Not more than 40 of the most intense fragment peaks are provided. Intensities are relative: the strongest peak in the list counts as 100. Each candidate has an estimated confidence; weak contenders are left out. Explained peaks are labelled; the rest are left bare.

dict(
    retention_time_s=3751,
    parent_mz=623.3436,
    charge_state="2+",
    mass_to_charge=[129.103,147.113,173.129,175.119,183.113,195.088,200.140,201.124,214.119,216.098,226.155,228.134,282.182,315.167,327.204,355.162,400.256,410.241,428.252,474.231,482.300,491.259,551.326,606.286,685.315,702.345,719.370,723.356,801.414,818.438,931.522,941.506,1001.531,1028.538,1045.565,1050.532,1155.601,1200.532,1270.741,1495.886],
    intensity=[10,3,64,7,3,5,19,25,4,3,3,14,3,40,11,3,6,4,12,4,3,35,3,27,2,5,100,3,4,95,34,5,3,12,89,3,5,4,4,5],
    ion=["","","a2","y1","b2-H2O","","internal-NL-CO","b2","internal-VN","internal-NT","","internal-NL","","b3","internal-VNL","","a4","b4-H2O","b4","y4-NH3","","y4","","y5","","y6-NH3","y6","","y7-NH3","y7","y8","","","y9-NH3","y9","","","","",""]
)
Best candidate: TVNLVLDNTTR, probability 0.99
Modified residues: none | Theoretical neutral mass: 1244.6725 Da | Precursor error: +0.1 ppm | Bond coverage: 7 of 10 | Measured neutral mass: 1244.673 Da | Residues the ladder does not order: T1-V2, N8-T10

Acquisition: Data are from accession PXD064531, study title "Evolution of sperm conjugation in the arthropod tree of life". Sample details: organism: Cuerna striata; material: spermatostyles (pooled from several males); extract: SDS-PAGE gel slice, in-gel tryptic digest; fraction: gel slice 2. Enzymatic digestion was performed using trypsin. MS/MS acquired on Orbitrap Fusion Lumos.